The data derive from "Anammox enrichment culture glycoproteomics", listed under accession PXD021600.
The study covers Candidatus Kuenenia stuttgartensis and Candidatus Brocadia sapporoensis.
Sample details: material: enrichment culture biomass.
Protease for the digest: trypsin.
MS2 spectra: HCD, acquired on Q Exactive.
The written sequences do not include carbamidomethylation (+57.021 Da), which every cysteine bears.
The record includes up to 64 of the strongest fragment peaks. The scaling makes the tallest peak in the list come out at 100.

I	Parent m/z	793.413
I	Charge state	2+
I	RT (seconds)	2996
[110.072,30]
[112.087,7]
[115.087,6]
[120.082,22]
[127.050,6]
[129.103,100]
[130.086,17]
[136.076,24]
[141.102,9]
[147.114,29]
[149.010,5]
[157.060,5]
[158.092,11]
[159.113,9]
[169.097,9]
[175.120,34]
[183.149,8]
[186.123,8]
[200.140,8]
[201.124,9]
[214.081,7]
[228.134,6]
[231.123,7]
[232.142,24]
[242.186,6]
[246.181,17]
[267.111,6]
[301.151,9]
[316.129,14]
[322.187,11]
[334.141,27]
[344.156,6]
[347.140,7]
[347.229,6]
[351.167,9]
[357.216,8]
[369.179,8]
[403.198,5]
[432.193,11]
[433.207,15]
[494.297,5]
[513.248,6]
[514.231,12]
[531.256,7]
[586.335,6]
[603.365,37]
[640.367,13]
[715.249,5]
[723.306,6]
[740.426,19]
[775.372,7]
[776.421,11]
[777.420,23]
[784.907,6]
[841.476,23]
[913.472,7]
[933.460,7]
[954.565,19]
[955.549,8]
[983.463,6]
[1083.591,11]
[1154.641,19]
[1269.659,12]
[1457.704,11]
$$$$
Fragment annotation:
175.120: y1
322.187: y2
603.365: y5
740.426: y6
841.476: y7
954.565: y8
1083.591: y9
1154.641: y10
1269.659: y11
1457.704: y13
186.123: b2
432.193: b4
983.463: b9
158.092: y1-17
586.335: y5-17
169.097: b2-17
784.907: prec-17^2+
110.072: immonium H
112.087: immonium R-17
120.082: immonium F
Best hit: KGMDAELTHPAIFR - 99%
Formula: C70H112N20O20S; Monoisotopic mass: 1584.8082 Da; Cleavages seen: 11 of 13; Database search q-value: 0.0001; Species: Kuenenia stuttgartiensis; Observed mass: 1584.811 Da; Stretches of unproven order: P10-I12